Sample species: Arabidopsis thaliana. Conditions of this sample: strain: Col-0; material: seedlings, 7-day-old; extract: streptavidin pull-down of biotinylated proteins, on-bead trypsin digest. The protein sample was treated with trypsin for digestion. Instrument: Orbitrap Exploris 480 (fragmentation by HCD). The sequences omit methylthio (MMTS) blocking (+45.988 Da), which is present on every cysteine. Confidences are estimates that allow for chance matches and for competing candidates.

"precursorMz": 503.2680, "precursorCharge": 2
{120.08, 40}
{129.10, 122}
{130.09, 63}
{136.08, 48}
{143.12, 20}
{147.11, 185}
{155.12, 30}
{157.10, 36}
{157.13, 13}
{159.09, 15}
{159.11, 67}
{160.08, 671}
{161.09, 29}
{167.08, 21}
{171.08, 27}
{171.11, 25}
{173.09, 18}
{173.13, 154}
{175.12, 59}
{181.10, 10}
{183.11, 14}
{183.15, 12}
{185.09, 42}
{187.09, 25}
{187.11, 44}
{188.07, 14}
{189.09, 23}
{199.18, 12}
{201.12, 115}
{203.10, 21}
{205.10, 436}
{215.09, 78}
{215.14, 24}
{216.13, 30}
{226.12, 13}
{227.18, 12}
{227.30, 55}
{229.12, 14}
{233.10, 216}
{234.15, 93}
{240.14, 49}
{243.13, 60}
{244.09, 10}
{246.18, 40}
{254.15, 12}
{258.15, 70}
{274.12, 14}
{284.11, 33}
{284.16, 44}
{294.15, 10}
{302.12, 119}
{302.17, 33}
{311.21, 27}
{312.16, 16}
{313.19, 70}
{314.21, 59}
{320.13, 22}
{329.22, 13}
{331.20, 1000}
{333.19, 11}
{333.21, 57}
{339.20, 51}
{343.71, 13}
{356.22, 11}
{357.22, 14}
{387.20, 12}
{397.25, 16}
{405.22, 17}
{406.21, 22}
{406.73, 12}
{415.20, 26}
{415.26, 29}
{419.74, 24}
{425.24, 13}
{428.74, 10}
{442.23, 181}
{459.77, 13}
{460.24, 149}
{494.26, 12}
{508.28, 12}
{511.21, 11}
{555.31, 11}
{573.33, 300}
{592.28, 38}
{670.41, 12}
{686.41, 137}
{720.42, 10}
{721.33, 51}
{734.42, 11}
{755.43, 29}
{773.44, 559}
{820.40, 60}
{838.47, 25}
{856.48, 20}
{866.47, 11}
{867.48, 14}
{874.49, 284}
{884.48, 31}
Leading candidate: MTSILEPSK
Probability correct: 0.99
Modifications: none; Calculated mass: 1004.5212 Da; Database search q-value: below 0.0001; Precursor neutral mass: 1004.521 Da; Order not shown by the fragments: none
Matched peaks: 147.11 y1; 234.15 y2; 331.20 y3; 460.24 y4; 573.33 y5; 686.41 y6; 343.71 y6(2+); 773.44 y7; 874.49 y8; 233.10 b2; 320.13 b3; 129.10 y1-H2O; 130.09 y1-NH3; 216.13 y2-H2O; 313.19 y3-H2O; 442.23 y4-H2O; 555.31 y5-H2O; 755.43 y7-H2O; 856.48 y8-H2O; 428.74 y8-H2O(2+); 215.09 b2-H2O; 302.12 b3-H2O; 415.20 b4-H2O; 205.10 a2; 494.26 p-H2O(2+); 157.10 int. PS-CO; 161.09 int. TS-CO; 167.08 int. PS-H2O; 171.08 int. TS-H2O; 173.13 int. SI-CO; 183.11 int. SI-H2O; 185.09 int. PS; 189.09 int. TS; 199.18 int. IL-CO; 201.12 int. SI; 215.14 int. LE-CO; 227.18 int. IL; 243.13 int. LE; 284.16 int. TSI-H2O; 302.17 int. TSI; 314.21 int. SIL; 356.22 int. ILE; 415.26 int. TSIL